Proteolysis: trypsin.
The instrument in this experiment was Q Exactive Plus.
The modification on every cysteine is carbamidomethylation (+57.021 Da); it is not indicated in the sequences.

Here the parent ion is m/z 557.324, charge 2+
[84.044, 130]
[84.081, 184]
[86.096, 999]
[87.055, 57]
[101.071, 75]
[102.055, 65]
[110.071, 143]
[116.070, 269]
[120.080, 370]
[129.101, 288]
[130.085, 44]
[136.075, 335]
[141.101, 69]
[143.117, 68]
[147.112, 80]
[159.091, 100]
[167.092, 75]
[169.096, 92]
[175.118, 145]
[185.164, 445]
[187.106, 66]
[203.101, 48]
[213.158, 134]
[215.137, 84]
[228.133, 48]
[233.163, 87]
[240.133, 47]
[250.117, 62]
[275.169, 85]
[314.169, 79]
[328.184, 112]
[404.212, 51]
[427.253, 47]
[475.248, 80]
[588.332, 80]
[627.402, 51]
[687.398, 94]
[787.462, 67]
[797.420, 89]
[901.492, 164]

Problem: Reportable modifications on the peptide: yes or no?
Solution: The answer is no.

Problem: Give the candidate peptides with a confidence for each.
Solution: LVDVVLAEGAK, 0.90

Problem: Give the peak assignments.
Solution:
- immonium E-H2O, 84.044
- immonium K-NH3, 84.081
- immonium L/I, 86.096
- immonium E, 102.055
- y1-H2O, 129.101
- y1-NH3, 130.085
- y1, 147.112
- a2, 185.164
- b2, 213.158
- y3, 275.169
- int VDV, 314.169
- b3, 328.184
- y4, 404.212
- b4, 427.253
- y5, 475.248
- y6, 588.332
- y7, 687.398
- y9, 901.492

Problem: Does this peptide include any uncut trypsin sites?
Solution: Count: 0.

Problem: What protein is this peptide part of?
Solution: Myosin D (C6JVY6), residues 773 to 783.

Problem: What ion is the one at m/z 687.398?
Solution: m/z 687.398 represents y7, namely the last 7 residues (VLAEGAK), charge 1+.

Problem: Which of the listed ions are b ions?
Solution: b2, b3 and b4.